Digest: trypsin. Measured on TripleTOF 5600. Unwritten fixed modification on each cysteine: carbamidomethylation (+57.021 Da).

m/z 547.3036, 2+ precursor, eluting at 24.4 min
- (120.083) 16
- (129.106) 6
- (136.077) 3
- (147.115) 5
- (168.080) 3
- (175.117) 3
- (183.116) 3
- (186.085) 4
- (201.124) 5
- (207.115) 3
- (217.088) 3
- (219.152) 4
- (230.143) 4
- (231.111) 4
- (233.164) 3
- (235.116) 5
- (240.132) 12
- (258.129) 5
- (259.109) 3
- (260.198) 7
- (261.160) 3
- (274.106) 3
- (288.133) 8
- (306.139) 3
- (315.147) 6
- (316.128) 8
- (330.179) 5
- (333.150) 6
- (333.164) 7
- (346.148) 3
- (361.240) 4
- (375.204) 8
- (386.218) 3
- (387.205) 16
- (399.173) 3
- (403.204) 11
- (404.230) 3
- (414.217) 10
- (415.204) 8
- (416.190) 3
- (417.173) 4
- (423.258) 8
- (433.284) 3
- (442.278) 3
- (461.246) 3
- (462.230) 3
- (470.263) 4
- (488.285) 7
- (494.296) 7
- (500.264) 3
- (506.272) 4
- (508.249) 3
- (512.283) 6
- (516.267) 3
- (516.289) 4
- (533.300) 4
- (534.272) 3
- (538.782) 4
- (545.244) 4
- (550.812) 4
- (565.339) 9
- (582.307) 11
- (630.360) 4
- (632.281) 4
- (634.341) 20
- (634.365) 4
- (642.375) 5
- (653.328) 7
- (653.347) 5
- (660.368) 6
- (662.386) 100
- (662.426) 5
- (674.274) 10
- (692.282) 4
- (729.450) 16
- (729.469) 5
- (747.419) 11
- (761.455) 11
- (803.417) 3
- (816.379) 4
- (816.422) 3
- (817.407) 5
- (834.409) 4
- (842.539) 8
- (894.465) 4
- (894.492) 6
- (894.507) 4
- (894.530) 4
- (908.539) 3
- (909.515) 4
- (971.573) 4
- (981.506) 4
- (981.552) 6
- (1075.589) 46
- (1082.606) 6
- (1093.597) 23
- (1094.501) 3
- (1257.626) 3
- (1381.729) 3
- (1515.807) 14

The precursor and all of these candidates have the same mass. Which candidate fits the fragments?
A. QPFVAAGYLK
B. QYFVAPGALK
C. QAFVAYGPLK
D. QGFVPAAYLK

QGFVPAAYLK, candidate D.

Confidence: 99%
Annotation: 120.083 immonium F, 136.077 immonium Y, 147.115 y1, 168.080 b2-H2O, 186.085 b2, 240.132 int. PAA, 260.198 y2, 315.147 b3-H2O, 316.128 b3-NH3, 333.150 b3, 414.217 b4-H2O, 415.204 b4-NH3, 423.258 y3, 494.296 y4, 538.782 precursor-NH3^2, 565.339 y5, 582.307 b6-H2O, 653.347 b7-H2O, 662.386 y6, 761.455 y7, 834.409 b8, 908.539 y8, 1093.597 precursor